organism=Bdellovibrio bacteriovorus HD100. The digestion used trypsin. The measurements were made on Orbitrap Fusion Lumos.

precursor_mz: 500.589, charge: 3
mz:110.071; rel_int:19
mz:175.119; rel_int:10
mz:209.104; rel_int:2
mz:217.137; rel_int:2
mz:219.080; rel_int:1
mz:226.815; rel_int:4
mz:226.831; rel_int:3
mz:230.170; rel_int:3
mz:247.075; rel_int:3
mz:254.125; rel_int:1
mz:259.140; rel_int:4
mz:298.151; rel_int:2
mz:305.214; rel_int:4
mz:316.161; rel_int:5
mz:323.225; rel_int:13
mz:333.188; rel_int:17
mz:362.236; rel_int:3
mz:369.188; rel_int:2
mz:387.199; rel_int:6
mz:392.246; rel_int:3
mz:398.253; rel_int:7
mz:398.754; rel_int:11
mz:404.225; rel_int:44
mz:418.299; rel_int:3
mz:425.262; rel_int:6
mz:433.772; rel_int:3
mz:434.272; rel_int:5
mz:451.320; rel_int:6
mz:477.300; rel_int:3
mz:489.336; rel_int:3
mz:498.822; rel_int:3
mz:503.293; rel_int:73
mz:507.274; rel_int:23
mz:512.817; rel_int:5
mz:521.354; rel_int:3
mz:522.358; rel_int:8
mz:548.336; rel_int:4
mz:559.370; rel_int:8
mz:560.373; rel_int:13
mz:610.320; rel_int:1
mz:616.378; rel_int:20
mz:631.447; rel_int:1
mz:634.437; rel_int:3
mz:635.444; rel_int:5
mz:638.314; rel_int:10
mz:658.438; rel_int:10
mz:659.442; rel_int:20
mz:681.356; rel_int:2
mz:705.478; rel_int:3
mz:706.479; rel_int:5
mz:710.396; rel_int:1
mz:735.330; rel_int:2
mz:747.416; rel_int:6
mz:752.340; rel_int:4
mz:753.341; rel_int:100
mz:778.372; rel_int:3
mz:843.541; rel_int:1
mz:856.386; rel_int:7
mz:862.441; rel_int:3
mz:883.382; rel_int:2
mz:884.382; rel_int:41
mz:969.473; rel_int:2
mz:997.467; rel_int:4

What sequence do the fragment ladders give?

The precursor, m/z 500.589 with charge state 3+, has neutral mass 1498.745 Da.

y series read C-terminus first; origin at water plus a proton (19.018):
y1 175.119: +156.101 = R
y3 333.188: +158.069 = perhaps A + S, or G + T (order unknown)
y4 404.225: +71.037 = A
y5 503.293: +99.068 = V
y6 616.378: +113.085 = L/I
y7 747.416: +131.038 = M
y8 862.441: +115.025 = D
Last y -> MH+ (whole peptide): 637.31 = perhaps M(+15.99) + W, after taking off the terminal +304.21 (order unknown)

For the b series, read from the N-terminus and start from a proton (1.007):
b1 392.246: +391.239 = S with the terminal +304.21
b2 507.274: +115.028 = D
b3 638.314: +131.040 = M
b4 753.341: +115.027 = D
b5 884.382: +131.041 = M
b6 997.467: +113.085 = L/I

From these steps alone: (+304.21)-SDMDMLVA[158.069]R. L stands for leucine or isoleucine, which have the same mass.

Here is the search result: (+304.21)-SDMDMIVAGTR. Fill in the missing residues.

158.069 = GT (calculated 158.069)
The peptide's calculated mass is 1498.744 Da.

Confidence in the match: 99%
Annotated peaks: y1 = 175.119, y3 = 333.188, y4 = 404.225, y5 = 503.293, y6 = 616.378, y7 = 747.416, y8 = 862.441, b1 = 392.246, b2 = 507.274, b3 = 638.314, b4 = 753.341, b5 = 884.382, b6 = 997.467, y2-NH3 = 259.140, y3-NH3 = 316.161, y4-NH3 = 387.199, b4-H2O = 735.330, a3 = 610.320, a5 = 856.386, a6 = 969.473, internal DM-CO = 219.080, internal DM = 247.075, cleaved tag = 305.214
Likely interfering peptide: (+304.21)-LAAVHALAK(+304.21) [z=3] - y1 = 451.320, b2 = 489.336, y2 = 522.358, b3 = 560.373, y3 = 635.444, b4 = 659.442, y4 = 706.479, y5 = 843.541